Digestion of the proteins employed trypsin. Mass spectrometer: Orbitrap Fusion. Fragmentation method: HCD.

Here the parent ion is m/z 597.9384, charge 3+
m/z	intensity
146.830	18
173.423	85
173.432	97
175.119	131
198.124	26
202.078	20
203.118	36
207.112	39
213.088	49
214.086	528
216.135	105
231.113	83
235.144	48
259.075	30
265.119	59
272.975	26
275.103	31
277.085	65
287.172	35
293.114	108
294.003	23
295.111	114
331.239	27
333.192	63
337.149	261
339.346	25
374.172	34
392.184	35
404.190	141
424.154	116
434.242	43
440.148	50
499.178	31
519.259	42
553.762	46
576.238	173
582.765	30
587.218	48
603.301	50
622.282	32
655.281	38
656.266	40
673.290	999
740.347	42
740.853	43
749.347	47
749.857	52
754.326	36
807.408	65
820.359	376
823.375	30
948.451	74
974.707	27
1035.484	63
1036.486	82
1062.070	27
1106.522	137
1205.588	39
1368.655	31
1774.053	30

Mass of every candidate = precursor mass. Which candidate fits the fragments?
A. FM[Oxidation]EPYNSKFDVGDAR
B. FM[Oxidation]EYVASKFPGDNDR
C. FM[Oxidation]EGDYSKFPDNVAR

B; FM[Oxidation]EYVASKFPGDNDR. b and y ions matched in the spectrum: 5 for A, 17 for B and 5 for C.

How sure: almost certain
Peak assignments:
* 175.119 = y1
* 198.124 = int SK-H2O
* 216.135 = int SK
* 231.113 = b2-CH4SO
* 259.075 = int M[Oxidation]E-H2O
* 265.119 = int EY-CO
* 275.103 = int EY-H2O
* 277.085 = int M[Oxidation]E
* 287.172 = int ASK
* 293.114 = int EY
* 295.111 = b2
* 337.149 = y6++
* 374.172 = int EYV-H2O
* 392.184 = int EYV
* 404.190 = y3
* 424.154 = b3
* 434.242 = int ASKF
* 440.148 = int M[Oxidation]EY
* 499.178 = int PGDND
* 553.762 = y10++
* 576.238 = y5
* 587.218 = b4
* 603.301 = y11++
* 655.281 = y6-H2O
* 656.266 = y6-NH3
* 673.290 = y6
* 740.347 = y13-H2O++
* 740.853 = y13-H2O++ 13C
* 749.347 = y13++
* 820.359 = y7
* 948.451 = y8
* 1035.484 = y9
* 1106.522 = y10
* 1205.588 = y11
* 1368.655 = y12